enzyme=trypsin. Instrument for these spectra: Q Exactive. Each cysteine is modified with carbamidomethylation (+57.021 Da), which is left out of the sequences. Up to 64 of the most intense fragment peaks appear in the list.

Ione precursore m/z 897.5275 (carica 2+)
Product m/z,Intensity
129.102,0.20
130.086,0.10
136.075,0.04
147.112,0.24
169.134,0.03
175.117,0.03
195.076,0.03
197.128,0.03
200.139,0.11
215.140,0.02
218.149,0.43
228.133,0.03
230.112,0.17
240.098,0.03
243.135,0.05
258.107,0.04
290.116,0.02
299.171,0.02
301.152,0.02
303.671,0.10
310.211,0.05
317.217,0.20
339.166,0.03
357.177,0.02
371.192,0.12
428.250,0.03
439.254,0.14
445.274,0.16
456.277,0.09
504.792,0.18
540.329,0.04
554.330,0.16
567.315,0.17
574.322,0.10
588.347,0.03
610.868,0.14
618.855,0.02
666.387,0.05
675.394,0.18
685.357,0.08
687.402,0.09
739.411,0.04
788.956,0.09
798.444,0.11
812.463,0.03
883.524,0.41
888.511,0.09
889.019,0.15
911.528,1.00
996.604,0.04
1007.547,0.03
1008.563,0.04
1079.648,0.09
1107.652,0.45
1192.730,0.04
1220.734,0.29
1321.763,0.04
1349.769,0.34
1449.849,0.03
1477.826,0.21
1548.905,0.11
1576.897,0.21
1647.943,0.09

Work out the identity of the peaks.
147.112 -> y1 +K; 218.149 -> y2 +A; 317.217 -> y3 +V; 445.274 -> y4 +Q; 574.322 -> y5 +E; 687.402 -> y6 +L; 883.524 -> y8 +PV; 996.604 -> y9 +L; 301.152 -> b3 +VSN; 685.357 -> b6 +IRD; 798.444 -> b7 +L; 911.528 -> b8 +L; 504.792 -> b9(2+) +P; 1107.652 -> b10 +V; 554.330 -> b10(2+); 1220.734 -> b11 +L; 610.868 -> b11(2+); 1349.769 -> b12 +E; 675.394 -> b12(2+); 1477.826 -> b13 +Q; 739.411 -> b13(2+); 1576.897 -> b14 +V; 788.956 -> b14(2+); 1647.943 -> b15 +A; 129.102 -> y1-H2O; 130.086 -> y1-NH3; 200.139 -> y2-H2O; 428.250 -> y4-NH3; 666.387 -> b12-H2O(2+); 1079.648 -> a10; 1192.730 -> a11; 1548.905 -> a14; 888.511 -> precursor-H2O(2+); 889.019 -> precursor-NH3(2+); 169.134 -> int. PV-CO; 197.128 -> int. PV; 215.140 -> int. LE-CO; 228.133 -> int. NI; 230.112 -> int. EQ-CO; 240.098 -> int. EQ-H2O; 243.135 -> int. LE; 258.107 -> int. EQ; 299.171 -> int. QVA; 310.211 -> int. LPV; 339.166 -> int. EQV-H2O; 357.177 -> int. EQV; 371.192 -> int. LEQ; 439.254 -> int. DLLP; 567.315 -> int. PVLEQ

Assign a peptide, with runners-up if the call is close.
VSNIRDLLPVLEQVAK (0.99)

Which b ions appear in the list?
b3, b6, b7, b8, b9, b10, b11, b12, b13, b14 and b15.

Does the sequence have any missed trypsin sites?
Yes; the enzyme missed 1, after R5.